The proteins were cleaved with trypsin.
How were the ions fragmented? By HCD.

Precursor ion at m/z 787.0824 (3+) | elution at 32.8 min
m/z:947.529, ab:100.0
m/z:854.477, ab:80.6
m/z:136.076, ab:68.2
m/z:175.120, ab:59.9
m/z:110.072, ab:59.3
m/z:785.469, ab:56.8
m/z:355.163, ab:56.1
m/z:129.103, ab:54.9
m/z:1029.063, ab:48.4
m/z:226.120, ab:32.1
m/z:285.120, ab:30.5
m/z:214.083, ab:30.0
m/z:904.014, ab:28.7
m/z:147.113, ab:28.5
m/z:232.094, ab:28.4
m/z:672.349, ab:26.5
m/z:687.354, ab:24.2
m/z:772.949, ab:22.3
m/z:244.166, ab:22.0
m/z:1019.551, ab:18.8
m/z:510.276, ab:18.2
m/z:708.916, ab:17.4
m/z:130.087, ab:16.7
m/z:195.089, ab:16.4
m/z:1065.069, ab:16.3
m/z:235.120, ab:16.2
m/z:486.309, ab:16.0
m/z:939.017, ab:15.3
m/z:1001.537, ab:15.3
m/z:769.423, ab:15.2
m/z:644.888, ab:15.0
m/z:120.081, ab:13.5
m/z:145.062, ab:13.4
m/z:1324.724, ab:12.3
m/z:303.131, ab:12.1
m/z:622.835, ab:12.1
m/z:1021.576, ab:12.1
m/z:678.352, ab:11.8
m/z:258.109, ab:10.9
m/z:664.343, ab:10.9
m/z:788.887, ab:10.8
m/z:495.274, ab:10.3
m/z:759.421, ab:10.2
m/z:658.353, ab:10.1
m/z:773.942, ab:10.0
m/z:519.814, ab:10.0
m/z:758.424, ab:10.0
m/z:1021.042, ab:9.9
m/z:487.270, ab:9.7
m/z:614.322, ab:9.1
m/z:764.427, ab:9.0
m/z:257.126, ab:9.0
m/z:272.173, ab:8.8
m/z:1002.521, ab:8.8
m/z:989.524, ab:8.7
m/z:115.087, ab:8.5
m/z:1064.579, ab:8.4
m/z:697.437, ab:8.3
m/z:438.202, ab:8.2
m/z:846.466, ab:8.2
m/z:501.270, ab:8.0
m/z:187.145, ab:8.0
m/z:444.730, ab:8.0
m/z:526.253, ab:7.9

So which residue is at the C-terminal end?
Arginine (R).

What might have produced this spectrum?
SGSAYSVYQQHLANRPVNVLR
Chance of being right: 99%

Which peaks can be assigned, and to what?
y_1 +R = 175.120 | y_6 = 697.437 | y_9²⁺ +ANR = 519.814 | y_11²⁺ +HL = 644.888 | y_12²⁺ +Q = 708.916 | y_13²⁺ +Q = 772.949 | y_14²⁺ +Y = 854.477 | y_15²⁺ +V = 904.014 | y_16²⁺ +S = 947.529 | y_17²⁺ +Y = 1029.063 | y_18²⁺ +A = 1064.579 | b_2 +SG = 145.062 | b_3 +S = 232.094 | b_4 +A = 303.131 | y_13-NH3²⁺ = 764.427 | y_16-NH3²⁺ = 939.017 | b_3-H2O = 214.083 | b_4-H2O = 285.120 | internal QQ = 257.126 | imm. H = 110.072 | imm. Y = 136.076

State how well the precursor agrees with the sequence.
By calculation the m/z is 787.0804, which means an error of +2.6 ppm.

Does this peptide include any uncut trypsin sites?
Missed cleavages: none.